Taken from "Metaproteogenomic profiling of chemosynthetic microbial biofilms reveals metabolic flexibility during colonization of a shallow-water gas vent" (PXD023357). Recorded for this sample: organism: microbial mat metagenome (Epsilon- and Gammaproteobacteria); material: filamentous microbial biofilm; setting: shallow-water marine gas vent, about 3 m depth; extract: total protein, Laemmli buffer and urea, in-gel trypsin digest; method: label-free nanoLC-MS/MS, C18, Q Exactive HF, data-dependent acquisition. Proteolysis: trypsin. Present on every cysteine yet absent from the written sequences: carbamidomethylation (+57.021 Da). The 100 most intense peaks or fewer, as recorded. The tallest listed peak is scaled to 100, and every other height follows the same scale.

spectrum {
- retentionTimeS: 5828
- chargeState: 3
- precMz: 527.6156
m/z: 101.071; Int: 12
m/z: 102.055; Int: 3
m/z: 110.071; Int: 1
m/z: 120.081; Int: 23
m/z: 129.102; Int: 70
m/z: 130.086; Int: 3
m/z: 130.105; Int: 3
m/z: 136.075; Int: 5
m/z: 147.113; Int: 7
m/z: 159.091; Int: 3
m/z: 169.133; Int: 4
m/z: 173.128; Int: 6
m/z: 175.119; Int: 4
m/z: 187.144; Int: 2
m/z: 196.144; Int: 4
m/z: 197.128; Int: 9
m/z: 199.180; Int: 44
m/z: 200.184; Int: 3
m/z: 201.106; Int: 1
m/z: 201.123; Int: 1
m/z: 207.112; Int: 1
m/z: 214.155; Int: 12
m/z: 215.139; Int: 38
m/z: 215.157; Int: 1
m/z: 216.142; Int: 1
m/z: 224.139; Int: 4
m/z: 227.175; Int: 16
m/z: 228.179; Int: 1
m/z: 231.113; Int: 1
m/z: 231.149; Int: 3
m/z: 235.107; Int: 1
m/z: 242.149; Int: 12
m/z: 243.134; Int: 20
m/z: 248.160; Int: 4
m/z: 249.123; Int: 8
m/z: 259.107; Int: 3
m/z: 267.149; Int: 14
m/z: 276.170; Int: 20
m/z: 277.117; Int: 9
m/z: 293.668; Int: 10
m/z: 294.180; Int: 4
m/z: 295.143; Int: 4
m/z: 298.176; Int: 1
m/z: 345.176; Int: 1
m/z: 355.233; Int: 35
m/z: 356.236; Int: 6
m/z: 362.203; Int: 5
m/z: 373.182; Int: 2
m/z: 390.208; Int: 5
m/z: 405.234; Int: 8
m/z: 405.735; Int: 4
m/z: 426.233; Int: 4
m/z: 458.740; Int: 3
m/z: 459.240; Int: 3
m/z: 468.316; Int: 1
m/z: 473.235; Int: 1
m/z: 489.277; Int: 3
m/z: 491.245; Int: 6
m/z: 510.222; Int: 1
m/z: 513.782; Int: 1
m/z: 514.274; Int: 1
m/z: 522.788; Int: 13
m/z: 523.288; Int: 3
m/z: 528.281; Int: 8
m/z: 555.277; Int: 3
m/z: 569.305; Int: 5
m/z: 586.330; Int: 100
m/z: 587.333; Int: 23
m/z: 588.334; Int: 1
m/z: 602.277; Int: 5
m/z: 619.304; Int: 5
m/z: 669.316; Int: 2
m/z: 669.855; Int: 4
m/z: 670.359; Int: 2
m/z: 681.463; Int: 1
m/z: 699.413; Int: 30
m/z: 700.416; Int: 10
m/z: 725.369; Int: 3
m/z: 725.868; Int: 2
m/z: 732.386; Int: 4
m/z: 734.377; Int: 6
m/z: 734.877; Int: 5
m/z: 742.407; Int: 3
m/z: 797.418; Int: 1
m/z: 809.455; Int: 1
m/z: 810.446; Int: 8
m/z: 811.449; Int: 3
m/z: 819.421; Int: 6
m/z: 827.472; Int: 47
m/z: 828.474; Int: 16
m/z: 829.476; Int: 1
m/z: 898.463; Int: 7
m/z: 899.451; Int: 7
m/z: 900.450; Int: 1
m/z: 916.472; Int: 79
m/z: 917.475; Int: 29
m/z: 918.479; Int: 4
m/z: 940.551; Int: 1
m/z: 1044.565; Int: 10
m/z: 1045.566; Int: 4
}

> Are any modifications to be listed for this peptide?
No, nothing to report.

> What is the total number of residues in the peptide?
The peptide has 13 residues.

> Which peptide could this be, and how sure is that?
IEFFKPSIQENTK
Reliability: very high, 99%

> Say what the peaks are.
147.11: y1; 248.16: y2; 362.20: y3; 491.25: y4; 619.30: y5; 732.39: y6; 819.42: y7; 916.47: y8; 458.74: y8²⁺; 1044.57: y9; 522.79: y9²⁺; 669.86: y11²⁺; 734.38: y12²⁺; 243.13: b2; 129.10: y1-H2O; 130.09: y1-NH3; 345.18: y3-NH3; 473.24: y4-H2O; 602.28: y5-NH3; 898.46: y8-H2O; 899.45: y8-NH3; 513.78: y9-H2O²⁺; 514.27: y9-NH3²⁺; 725.37: y12-H2O²⁺; 215.14: a2; 298.18: internal PSI; 426.23: internal PSIQ; 555.28: internal PSIQE; 669.32: internal PSIQEN; 101.07: Imm-Q; 102.06: Imm-E; 120.08: Imm-F; 130.11: y1-H2O isotope; 216.14: a2 isotope; 459.24: y8²⁺ isotope; 523.29: y9²⁺ isotope; 670.36: y11²⁺ isotope; 725.87: y12-H2O²⁺ isotope; 734.88: y12²⁺ isotope; 900.45: y8-NH3 isotope; 917.48: y8 isotope; 918.48: y8 2nd isotope; 1045.57: y9 isotope

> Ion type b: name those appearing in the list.
b2.

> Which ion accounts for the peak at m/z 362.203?
You are looking at y3 at m/z 362.203, which corresponds to the last 3 residues (NTK), charge 1+.

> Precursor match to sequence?
The error is +0.2 ppm relative to the theoretical m/z of 527.6155.

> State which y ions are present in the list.
y1, y2, y3, y4, y5, y6, y7, y8, y9, y11 and y12.